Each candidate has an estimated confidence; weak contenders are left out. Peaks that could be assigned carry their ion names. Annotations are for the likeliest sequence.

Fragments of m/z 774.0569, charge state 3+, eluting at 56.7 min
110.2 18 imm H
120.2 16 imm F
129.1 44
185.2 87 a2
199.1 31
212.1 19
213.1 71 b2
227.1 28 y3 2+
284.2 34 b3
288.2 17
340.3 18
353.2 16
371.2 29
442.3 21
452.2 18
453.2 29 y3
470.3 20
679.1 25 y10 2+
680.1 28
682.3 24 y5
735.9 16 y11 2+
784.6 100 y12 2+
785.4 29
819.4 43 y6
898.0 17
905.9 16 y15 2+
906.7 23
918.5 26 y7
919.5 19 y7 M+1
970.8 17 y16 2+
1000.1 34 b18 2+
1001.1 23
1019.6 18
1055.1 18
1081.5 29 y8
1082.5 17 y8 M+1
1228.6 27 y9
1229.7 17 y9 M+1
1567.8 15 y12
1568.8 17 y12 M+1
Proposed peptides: {"VLAPEGSVPNKFYVHNDMFR": "firm"}
Modifications: none
Formula: C106H158N28O29S
Calculated monoisotopic mass: 2319.1470 Da
Precursor mass error: +0.8 ppm
Cleavages seen: 14 of 19
Source protein: Ras GTPase-activating protein-binding protein 2 (G3bp2, P97379)
Residues: 113-132
Species: Mus musculus

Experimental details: The origin of the sample is Mus musculus. Cleavage enzyme: trypsin. Fragment masses are of low resolution, good to about 0.5 m/z.